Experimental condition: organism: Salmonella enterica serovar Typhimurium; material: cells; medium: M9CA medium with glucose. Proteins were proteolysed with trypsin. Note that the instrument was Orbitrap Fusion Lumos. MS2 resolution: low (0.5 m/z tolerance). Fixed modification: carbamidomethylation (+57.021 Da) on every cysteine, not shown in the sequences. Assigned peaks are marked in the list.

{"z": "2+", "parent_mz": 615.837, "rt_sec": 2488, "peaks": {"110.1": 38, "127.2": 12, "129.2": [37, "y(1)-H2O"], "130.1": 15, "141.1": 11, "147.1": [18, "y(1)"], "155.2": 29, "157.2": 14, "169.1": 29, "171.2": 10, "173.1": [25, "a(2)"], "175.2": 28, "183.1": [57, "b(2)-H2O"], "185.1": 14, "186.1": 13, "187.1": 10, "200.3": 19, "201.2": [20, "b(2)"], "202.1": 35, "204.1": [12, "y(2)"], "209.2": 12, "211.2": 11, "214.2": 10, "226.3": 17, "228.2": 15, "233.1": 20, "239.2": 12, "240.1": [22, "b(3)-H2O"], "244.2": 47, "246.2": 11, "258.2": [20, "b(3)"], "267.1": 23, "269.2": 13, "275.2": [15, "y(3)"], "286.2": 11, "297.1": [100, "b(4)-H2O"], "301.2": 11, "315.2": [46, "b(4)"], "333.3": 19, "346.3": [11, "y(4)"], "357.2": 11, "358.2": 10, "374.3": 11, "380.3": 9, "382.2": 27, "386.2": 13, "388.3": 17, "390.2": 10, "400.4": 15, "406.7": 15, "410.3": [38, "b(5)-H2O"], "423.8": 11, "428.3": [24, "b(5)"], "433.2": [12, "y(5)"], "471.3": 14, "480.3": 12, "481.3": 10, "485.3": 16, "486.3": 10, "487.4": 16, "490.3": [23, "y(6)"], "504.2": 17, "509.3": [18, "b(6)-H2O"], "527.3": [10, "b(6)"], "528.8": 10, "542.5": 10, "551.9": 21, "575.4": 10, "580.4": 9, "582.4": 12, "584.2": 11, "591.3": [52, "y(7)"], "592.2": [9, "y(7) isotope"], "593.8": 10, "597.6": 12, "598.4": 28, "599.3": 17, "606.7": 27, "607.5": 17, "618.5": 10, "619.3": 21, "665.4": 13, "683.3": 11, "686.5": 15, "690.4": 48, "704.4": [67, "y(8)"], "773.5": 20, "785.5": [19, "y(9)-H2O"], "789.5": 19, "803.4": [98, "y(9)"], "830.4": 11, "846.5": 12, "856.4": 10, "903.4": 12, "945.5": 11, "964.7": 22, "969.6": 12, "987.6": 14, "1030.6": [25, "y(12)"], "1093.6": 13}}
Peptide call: (ac)-SAGGIVLTGSAAGK [0.60] / other [0.40]